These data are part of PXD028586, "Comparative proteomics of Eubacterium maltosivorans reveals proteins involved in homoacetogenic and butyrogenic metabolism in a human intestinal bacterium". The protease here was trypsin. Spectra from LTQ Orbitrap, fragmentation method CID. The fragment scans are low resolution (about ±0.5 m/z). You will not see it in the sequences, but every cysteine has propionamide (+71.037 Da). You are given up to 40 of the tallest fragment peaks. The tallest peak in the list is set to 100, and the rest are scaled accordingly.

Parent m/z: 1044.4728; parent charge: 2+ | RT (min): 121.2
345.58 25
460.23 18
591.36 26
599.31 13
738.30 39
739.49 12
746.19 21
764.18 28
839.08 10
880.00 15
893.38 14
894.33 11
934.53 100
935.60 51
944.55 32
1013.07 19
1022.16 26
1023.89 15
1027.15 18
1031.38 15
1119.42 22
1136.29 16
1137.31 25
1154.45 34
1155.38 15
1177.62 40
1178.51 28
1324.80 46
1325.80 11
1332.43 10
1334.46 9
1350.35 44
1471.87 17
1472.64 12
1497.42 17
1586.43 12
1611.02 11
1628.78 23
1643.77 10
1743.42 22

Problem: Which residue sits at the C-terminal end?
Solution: Arginine [R].

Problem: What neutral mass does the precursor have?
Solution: Evaluating 2 × (m/z − 1.00728) gives 2086.931 Da.

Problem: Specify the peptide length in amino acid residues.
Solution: It contains 18 residues.

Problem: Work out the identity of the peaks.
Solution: 460.23 [y4], 591.36 [y5], 738.30 [y6], 934.53 [y8], 1177.62 [y10], 1324.80 [y11], 1471.87 [y12], 1643.77 [y14], 880.00 [y15^2], 944.55 [y16^2], 764.18 [b7], 1154.45 [b10], 1350.35 [b12], 1497.42 [b13], 1628.78 [b14], 1031.38 [y9-NH3], 599.31 [b6-H2O], 746.19 [b7-H2O], 893.38 [b8-H2O], 1136.29 [b10-H2O], 1137.31 [b10-NH3], 1332.43 [b12-H2O], 739.49 [y6+i], 935.60 [y8+i], 1155.38 [b10+i], 1178.51 [y10+i], 1325.80 [y11+i]

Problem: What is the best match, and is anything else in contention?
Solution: SIEDGDFFENPVFMDGIR
Assignment confidence: near certain
Other possibilities: none close

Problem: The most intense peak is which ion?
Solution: That's y8 at m/z 934.53, in other words the last 8 residues (PVFMDGIR), charge 1+.

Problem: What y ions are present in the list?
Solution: y4, y5, y6, y8, y10, y11, y12, y14, y15 and y16.

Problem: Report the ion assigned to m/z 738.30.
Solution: Peak at m/z 738.30, assigned y6: the last 6 residues (FMDGIR), charge 1+.

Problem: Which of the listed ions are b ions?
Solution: b7, b10, b12, b13 and b14.